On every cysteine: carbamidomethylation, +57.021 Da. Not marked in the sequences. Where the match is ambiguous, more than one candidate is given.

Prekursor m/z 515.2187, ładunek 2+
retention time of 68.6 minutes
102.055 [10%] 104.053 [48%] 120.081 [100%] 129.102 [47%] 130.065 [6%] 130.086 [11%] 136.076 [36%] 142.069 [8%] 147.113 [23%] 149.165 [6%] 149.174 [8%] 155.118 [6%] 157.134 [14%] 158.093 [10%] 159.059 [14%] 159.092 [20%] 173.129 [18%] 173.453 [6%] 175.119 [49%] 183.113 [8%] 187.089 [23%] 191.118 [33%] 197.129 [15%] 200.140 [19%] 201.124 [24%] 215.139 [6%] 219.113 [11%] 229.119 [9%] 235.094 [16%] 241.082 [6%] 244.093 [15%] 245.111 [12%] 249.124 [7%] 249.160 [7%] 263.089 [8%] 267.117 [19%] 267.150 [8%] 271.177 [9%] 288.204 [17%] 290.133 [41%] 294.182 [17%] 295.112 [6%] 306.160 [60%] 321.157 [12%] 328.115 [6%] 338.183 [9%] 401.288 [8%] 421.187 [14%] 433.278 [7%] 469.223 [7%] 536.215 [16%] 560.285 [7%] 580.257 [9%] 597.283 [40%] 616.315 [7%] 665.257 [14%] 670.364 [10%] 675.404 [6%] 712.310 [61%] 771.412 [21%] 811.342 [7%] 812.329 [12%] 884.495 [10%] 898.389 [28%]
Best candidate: MWDQMYR [very strong]
PTMs: none
Formula: C45H64N12O12S2
Calculated mass: 1028.4208 Da
Mass error: +2.0 ppm
Matched intensity: 32%
Backbone bonds with an ion: 6 of 6
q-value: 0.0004
Neutral mass: 1028.423 Da
Order taken from the database: none
Interpreted peaks:
- 175.12: y1
- 338.18: y2
- 469.22: y3
- 597.28: y4
- 712.31: y5
- 898.39: y6
- 158.09: y1-NH3
- 321.16: y2-NH3
- 580.26: y4-NH3
- 290.13: a2
- 104.05: imm M
- 136.08: imm Y
- 159.09: imm W

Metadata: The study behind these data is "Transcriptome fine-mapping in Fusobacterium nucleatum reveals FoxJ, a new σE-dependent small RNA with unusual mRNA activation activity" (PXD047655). The sample material stems from Fusobacterium nucleatum subsp. nucleatum ATCC 23726. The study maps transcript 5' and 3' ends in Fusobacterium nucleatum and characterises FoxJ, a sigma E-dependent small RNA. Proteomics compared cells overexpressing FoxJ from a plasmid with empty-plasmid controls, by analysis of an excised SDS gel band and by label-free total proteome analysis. Cleaved with trypsin. Mass spectrometer: Orbitrap Fusion. Fragmentation method: HCD.